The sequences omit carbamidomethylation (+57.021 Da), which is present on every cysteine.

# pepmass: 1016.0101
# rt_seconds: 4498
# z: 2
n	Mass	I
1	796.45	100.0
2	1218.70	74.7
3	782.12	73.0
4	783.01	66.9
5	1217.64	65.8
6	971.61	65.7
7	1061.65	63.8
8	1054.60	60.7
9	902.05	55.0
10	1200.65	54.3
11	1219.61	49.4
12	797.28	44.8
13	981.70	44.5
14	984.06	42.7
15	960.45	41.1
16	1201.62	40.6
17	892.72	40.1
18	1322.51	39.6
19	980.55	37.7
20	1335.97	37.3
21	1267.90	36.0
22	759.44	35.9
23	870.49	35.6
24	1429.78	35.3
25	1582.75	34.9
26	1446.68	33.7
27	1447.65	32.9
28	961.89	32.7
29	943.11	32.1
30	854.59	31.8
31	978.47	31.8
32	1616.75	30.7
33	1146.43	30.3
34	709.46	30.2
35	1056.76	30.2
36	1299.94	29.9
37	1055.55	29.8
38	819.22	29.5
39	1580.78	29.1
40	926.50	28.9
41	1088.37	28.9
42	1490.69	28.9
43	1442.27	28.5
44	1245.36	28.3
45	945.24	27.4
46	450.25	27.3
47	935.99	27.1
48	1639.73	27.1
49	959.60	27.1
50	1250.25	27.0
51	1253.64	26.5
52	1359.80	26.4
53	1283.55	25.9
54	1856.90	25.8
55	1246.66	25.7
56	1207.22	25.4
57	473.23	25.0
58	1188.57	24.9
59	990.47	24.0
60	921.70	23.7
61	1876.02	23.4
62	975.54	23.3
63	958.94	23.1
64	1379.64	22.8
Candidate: [Acetyl]-STAIGIDLGTTYSCVGVFK
Chance of being right: 0.99
Close rivals: none close
PTMs: acetylation on the N-terminus
Elemental formula: C90H143N21O30S
Mass error: +1.3 ppm
Intensity explained: 33%
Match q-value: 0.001
Precursor neutral mass: 2030.006 Da
Residues the ladder does not order: S1-I4, G5-I6, D7-L8, C14-V15, G16-K19
Interpreted peaks: 450.25: y(4), 709.46: y(6), 796.45: y(7), 797.28: y(7) 13C, 870.49: b(9), 959.60: y(8), 971.61: b(10), 1054.60: b(11)-H2O, 1055.55: b(11)-H2O 13C, 1217.64: b(12)-H2O, 1218.70: y(11), 1219.61: y(11) 13C, 1322.51: b(13), 1446.68: y(13), 1447.65: y(13) 13C, 1616.75: y(15), 1856.90: a(18)

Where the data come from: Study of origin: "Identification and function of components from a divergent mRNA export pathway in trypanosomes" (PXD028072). Taxonomy: Trypanosoma cruzi Dm28c. Sample details: strain: Dm28c; genotype: wild type. Enzymatic digestion was performed using trypsin. Spectrometer: LTQ Orbitrap XL ETD. MS2 resolution: low (0.5 m/z tolerance).